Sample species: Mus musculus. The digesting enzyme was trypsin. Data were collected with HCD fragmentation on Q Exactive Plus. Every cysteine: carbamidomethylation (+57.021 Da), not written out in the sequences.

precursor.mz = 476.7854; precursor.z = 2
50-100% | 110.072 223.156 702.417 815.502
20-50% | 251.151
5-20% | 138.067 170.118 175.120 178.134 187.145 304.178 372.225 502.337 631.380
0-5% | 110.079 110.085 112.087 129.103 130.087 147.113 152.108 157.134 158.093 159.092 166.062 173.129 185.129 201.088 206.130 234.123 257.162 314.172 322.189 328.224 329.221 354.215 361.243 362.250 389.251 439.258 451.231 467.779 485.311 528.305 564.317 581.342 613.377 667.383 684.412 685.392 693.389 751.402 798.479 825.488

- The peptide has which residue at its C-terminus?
  That is arginine (R).

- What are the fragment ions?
  110.07 -> imm H | 112.09 -> imm R-NH3 | 157.13 -> LA-CO internal | 158.09 -> y1-NH3 | 175.12 -> y1 | 185.13 -> LA internal | 201.09 -> AE internal | 223.16 -> a2 | 251.15 -> b2 | 304.18 -> b3-H2O | 314.17 -> LAE internal | 322.19 -> b3 | 328.22 -> LK[hydroxyisobutyryl] internal | 372.23 -> y2-NH3 | 389.25 -> y2 | 451.23 -> b4 | 467.78 -> precursor-H2O++ | 485.31 -> y3-NH3 | 502.34 -> y3 | 528.31 -> AELK[hydroxyisobutyryl] internal | 564.32 -> b5 | 631.38 -> y4 | 684.41 -> y5-H2O | 685.39 -> y5-NH3 | 702.42 -> y5 | 798.48 -> y6-NH3 | 815.50 -> y6

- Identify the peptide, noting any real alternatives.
  HLAELK[hydroxyisobutyryl]R (very likely, 90%)

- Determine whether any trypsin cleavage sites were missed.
  Count: 0.